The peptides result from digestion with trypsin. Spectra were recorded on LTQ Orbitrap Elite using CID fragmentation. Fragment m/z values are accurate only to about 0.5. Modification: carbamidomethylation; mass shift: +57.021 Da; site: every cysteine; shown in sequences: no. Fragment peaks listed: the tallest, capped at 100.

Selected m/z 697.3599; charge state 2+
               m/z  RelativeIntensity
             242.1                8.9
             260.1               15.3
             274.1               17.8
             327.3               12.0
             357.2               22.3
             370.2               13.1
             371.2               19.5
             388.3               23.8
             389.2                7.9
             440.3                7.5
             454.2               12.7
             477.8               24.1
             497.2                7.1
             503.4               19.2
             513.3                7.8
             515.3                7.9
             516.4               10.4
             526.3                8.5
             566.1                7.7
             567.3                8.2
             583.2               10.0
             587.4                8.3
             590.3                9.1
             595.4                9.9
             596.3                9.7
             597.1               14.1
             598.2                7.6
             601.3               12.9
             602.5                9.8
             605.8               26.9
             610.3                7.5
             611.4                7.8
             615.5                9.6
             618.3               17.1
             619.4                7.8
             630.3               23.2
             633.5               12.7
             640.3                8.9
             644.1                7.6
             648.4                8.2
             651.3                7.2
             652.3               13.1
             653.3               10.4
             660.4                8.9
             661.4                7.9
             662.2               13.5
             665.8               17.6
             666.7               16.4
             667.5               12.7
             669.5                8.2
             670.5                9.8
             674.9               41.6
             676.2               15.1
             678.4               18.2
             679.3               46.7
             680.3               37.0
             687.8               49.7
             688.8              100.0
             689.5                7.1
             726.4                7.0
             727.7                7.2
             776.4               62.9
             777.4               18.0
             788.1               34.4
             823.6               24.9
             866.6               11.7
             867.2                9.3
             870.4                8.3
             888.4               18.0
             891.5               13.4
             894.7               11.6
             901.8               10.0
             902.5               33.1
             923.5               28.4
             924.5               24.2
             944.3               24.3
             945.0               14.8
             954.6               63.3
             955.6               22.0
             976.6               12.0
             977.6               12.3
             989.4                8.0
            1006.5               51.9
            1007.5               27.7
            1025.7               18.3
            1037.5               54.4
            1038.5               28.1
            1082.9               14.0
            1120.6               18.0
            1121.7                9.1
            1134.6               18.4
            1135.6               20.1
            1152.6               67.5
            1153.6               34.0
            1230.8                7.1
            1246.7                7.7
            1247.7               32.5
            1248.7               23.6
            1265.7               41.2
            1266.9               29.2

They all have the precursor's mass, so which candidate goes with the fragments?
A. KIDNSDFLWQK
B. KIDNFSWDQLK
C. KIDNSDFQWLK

Select B (KIDNFSWDQLK).

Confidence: very high
Peak labels:
357.2	b3
388.3	y3
389.2	y3 M+1
454.2	b4-NH3
503.4	y4
601.3	b5-NH3
618.3	b5
619.4	b5 M+1
633.5	y10++
688.8	p-H2O++
689.5	y5
776.4	y6
777.4	y6 M+1
891.5	b7
923.5	y7
989.4	b8-NH3
1006.5	b8
1007.5	b8 M+1
1037.5	y8
1038.5	y8 M+1
1134.6	b9
1135.6	y9-NH3
1152.6	y9
1153.6	y9 M+1
1247.7	b10
1265.7	y10
1266.9	y10 M+1